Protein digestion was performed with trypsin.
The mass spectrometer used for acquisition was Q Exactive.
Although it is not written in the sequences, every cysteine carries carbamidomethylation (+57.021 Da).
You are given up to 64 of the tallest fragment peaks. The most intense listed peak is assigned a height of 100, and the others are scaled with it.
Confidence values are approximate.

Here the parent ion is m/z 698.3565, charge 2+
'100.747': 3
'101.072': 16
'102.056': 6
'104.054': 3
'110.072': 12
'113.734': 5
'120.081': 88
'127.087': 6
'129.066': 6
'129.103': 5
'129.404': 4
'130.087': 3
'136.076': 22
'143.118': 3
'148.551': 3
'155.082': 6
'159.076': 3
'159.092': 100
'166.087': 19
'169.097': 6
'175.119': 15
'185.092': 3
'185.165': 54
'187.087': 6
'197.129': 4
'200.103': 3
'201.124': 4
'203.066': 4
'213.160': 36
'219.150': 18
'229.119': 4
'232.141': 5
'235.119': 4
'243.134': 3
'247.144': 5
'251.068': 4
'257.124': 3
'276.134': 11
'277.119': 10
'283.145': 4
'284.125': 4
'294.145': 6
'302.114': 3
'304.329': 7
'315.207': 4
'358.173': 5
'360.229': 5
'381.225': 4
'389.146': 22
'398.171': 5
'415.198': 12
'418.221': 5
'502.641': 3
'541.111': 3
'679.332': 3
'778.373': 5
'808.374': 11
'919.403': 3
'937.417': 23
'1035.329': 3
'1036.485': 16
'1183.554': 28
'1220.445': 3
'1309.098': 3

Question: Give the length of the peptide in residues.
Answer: 11 residues.

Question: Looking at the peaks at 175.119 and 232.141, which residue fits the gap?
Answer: The residue matching the gap of 57.022 is glycine (G), residue mass 57.021.

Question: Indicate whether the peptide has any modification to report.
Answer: Nope.

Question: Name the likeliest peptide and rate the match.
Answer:
1. IVFVEENFWGR, 0.99

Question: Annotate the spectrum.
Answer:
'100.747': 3 unknown
'101.072': 16 unknown
'102.056': 6 Imm-E
'104.054': 3 unknown
'110.072': 12 unknown
'113.734': 5 unknown
'120.081': 88 Imm-F
'127.087': 6 unknown
'129.066': 6 unknown
'129.103': 5 unknown
'129.404': 4 unknown
'130.087': 3 unknown
'136.076': 22 unknown
'143.118': 3 unknown
'148.551': 3 unknown
'155.082': 6 unknown
'159.076': 3 unknown
'159.092': 100 Imm-W
'166.087': 19 unknown
'169.097': 6 unknown
'175.119': 15 y1
'185.092': 3 unknown
'185.165': 54 a2
'187.087': 6 unknown
'197.129': 4 unknown
'200.103': 3 unknown
'201.124': 4 VE-CO internal
'203.066': 4 unknown
'213.160': 36 b2
'219.150': 18 VF-CO internal
'229.119': 4 VE internal
'232.141': 5 y2
'235.119': 4 unknown
'243.134': 3 unknown
'247.144': 5 VF internal
'251.068': 4 unknown
'257.124': 3 unknown
'276.134': 11 unknown
'277.119': 10 unknown
'283.145': 4 unknown
'284.125': 4 unknown
'294.145': 6 unknown
'302.114': 3 unknown
'304.329': 7 unknown
'315.207': 4 unknown
'358.173': 5 unknown
'360.229': 5 b3
'381.225': 4 unknown
'389.146': 22 unknown
'398.171': 5 unknown
'415.198': 12 unknown
'418.221': 5 y3
'502.641': 3 unknown
'541.111': 3 unknown
'679.332': 3 y5
'778.373': 5 unknown
'808.374': 11 y6
'919.403': 3 y7-H2O
'937.417': 23 y7
'1035.329': 3 unknown
'1036.485': 16 y8
'1183.554': 28 y9
'1220.445': 3 unknown
'1309.098': 3 unknown

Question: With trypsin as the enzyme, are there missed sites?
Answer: Count: 0.

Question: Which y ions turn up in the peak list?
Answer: y1, y2, y3, y5, y6, y7, y8 and y9.

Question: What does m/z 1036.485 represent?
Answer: m/z 1036.485 = y8; the last 8 residues (VEENFWGR), charge 1+.

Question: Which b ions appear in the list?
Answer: b2 and b3.